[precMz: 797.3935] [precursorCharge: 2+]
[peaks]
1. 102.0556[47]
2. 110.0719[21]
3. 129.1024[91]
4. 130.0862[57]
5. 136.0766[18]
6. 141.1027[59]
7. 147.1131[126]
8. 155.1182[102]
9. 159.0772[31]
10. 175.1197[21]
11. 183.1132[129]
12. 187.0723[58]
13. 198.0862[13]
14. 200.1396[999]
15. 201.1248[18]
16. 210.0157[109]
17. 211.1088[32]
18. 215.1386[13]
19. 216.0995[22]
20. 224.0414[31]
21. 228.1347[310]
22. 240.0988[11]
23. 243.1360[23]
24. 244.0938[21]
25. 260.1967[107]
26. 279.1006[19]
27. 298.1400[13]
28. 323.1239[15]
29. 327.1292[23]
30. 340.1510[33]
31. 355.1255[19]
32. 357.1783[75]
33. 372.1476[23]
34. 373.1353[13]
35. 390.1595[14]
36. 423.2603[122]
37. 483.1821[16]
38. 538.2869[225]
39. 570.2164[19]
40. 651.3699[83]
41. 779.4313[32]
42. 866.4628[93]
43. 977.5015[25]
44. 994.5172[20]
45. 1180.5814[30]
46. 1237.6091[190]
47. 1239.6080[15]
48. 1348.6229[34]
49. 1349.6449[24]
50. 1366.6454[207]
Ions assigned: 147.11 = y1; 260.20 = y2; 423.26 = y3; 538.29 = y4; 651.37 = y5; 779.43 = y6; 866.46 = y7; 994.52 = y8; 1180.58 = y10; 1237.61 = y11; 1366.65 = y12; 228.13 = b2; 357.18 = b3; 129.10 = y1-H2O; 130.09 = y1-NH3; 977.50 = y8-NH3; 1348.62 = y12-H2O; 211.11 = b2-NH3; 340.15 = b3-NH3; 200.14 = a2; 159.08 = internal-EG-CO; 187.07 = internal-EG; 198.09 = internal-QS-H2O; 215.14 = internal-IE-CO; 216.10 = internal-QS; 243.14 = internal-IE; 244.09 = internal-EGG; 373.14 = internal-EGGE; 102.06 = immonium E; 136.08 = immonium Y
Peptide: NIEGGEQSQLN(deam)YLK, probability 99%
Modifications: deamidation on N11
Theoretical neutral mass: 1592.7682 Da
Explained intensity: 82%
Cleavages seen: 11 of 13
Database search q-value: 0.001
Organism: Bacillus subtilis
Measured neutral mass: 1592.772 Da
Stretches of unproven order: N1-I2, G5-E6

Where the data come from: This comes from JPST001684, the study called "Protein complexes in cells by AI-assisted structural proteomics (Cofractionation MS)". Taxon: Bacillus subtilis subsp. subtilis str. 168. Recorded for this sample: strain: 168. Digestion protease: trypsin. Instrument for these spectra: Q Exactive.